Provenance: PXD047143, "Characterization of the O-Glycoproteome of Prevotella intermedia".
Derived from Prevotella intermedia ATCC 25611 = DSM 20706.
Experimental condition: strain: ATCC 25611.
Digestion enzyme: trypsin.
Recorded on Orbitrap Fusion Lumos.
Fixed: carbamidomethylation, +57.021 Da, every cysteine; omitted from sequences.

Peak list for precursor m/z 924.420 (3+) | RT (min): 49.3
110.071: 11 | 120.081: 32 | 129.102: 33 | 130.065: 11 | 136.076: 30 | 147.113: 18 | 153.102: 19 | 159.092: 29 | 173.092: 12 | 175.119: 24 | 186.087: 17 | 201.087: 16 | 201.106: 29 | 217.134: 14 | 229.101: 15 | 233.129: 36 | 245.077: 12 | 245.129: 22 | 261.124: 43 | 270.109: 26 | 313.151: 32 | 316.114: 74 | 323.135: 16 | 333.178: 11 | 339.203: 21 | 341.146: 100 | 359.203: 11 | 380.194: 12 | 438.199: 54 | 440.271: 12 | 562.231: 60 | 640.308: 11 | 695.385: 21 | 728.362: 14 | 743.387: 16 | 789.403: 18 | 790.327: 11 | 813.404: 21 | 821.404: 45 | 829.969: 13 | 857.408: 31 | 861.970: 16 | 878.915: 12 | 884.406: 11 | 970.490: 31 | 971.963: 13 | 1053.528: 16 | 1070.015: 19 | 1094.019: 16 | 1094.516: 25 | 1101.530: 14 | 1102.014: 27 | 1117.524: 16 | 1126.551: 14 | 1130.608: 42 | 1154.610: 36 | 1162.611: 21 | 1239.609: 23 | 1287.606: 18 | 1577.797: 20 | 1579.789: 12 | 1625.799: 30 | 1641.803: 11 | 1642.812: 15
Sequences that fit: {"(pyro)-QGTAPMPYWDPLQWM(ox)IEQCHKR": "98%"}
Modified residues: cyclisation to pyroglutamate on the N-terminus and oxidation on M15
Chemical formula: C124H179N33O34S3
Share of listed intensity explained: 49%
Bond coverage: 13 of 21
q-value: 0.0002
Annotated peaks:
110.071: 11 "imm H" | 120.081: 32 "unassigned" | 129.102: 33 "unassigned" | 130.065: 11 "unassigned" | 136.076: 30 "imm Y" | 147.113: 18 "unassigned" | 153.102: 19 "unassigned" | 159.092: 29 "imm W" | 173.092: 12 "unassigned" | 175.119: 24 "y1" | 186.087: 17 "unassigned" | 201.087: 16 "unassigned" | 201.106: 29 "unassigned" | 217.134: 14 "unassigned" | 229.101: 15 "unassigned" | 233.129: 36 "unassigned" | 245.077: 12 "unassigned" | 245.129: 22 "unassigned" | 261.124: 43 "unassigned" | 270.109: 26 "b3" | 313.151: 32 "a4" | 316.114: 74 "unassigned" | 323.135: 16 "b4-H2O" | 333.178: 11 "unassigned" | 339.203: 21 "PLQ internal" | 341.146: 100 "b4" | 359.203: 11 "unassigned" | 380.194: 12 "unassigned" | 438.199: 54 "b5" | 440.271: 12 "y3" | 562.231: 60 "PYWD internal" | 640.308: 11 "unassigned" | 695.385: 21 "unassigned" | 728.362: 14 "y5" | 743.387: 16 "unassigned" | 789.403: 18 "y12-CH4SO++" | 790.327: 11 "PMPYWD internal" | 813.404: 21 "unassigned" | 821.404: 45 "y12++" | 829.969: 13 "unassigned" | 857.408: 31 "y6" | 861.970: 16 "unassigned" | 878.915: 12 "y13++" | 884.406: 11 "unassigned" | 970.490: 31 "y7" | 971.963: 13 "y14++" | 1053.528: 16 "y8-CH4SO" | 1070.015: 19 "y16-CH4SO++" | 1094.019: 16 "unassigned" | 1094.516: 25 "unassigned" | 1101.530: 14 "unassigned" | 1102.014: 27 "y16++" | 1117.524: 16 "y8" | 1126.551: 14 "unassigned" | 1130.608: 42 "unassigned" | 1154.610: 36 "unassigned" | 1162.611: 21 "unassigned" | 1239.609: 23 "y9-CH4SO" | 1287.606: 18 "unassigned" | 1577.797: 20 "y12-CH4SO" | 1579.789: 12 "unassigned" | 1625.799: 30 "unassigned" | 1641.803: 11 "y12" | 1642.812: 15 "y12 M+1"